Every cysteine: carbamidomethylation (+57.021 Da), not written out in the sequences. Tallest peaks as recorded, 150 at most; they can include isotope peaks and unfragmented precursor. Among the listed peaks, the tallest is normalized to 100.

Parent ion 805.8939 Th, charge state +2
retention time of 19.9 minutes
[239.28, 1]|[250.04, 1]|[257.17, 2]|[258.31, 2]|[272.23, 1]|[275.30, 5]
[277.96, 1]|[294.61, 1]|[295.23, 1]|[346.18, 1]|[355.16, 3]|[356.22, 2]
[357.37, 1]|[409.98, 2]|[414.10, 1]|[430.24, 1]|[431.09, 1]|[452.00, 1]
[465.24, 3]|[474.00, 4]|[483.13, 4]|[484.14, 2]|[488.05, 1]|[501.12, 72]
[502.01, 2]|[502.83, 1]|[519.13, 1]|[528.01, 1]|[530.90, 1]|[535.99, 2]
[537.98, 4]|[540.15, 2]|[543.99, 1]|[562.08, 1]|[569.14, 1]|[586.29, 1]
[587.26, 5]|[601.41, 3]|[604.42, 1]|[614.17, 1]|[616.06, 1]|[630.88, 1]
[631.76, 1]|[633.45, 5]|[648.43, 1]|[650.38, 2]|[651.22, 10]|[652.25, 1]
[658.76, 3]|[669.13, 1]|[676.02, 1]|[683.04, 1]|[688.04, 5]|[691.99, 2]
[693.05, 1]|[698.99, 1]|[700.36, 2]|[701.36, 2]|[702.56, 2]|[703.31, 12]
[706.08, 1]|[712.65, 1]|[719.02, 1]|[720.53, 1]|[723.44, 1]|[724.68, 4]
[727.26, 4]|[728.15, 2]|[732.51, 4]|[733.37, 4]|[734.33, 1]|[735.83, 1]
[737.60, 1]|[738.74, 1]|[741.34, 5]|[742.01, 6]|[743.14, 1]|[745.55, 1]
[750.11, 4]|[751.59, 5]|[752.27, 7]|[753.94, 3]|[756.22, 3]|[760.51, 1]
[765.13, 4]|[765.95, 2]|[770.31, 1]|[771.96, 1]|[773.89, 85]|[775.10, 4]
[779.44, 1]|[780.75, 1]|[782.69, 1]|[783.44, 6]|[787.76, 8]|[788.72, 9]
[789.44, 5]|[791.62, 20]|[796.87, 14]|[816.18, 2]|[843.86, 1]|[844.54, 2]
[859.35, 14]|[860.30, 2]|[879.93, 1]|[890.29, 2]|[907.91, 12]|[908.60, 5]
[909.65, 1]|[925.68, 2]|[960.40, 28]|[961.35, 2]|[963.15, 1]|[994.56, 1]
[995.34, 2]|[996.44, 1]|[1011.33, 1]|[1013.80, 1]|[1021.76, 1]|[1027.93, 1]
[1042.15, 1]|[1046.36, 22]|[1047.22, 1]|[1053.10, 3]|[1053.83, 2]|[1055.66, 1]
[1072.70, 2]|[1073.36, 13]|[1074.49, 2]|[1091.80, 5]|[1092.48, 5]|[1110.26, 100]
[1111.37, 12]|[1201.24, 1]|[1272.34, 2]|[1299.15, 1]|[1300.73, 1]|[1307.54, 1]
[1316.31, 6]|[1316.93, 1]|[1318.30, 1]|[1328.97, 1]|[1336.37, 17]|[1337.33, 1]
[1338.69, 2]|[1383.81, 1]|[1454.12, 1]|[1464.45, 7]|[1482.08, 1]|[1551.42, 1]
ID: FM[Oxidation]DKLTGVSDPEQK [secure]
Modifications: oxidation on M2; Elemental formula: C69H111N17O25S; Monoisotopic mass: 1609.7658 Da; Intensity explained: 47%; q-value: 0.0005; Organism: Trichococcus patagoniensis; Measured neutral mass: 1609.773 Da
Peak assignments:
mz,ion
501.12,y4
703.31,y6 +SD
859.35,y8 +GV
960.40,y9 +T
1073.36,y10 +L
601.41,y11^2 +K
658.76,y12^2 +D
537.98,b4
651.22,b5 +L
752.27,b6 +T
995.34,b9 +GVS
1110.26,b10 +D
1336.37,b12 +PE
1464.45,b13 +Q
257.17,y2-H2O
483.13,y4-H2O
890.29,b8-H2O
1092.48,b10-H2O
796.87,prec-H2O^2
502.01,y4 13C
652.25,b5 13C
860.30,y8 13C
961.35,y9 13C
996.44,b9 13C
1074.49,y10 13C
1111.37,b10 13C
1337.33,b12 13C

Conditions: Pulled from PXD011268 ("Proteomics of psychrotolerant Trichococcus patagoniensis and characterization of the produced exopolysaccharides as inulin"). Organism: Trichococcus patagoniensis. The digesting enzyme was trypsin. MS/MS on LTQ Orbitrap, fragmentation by CID. Expect fragment mass errors of up to 0.5 m/z.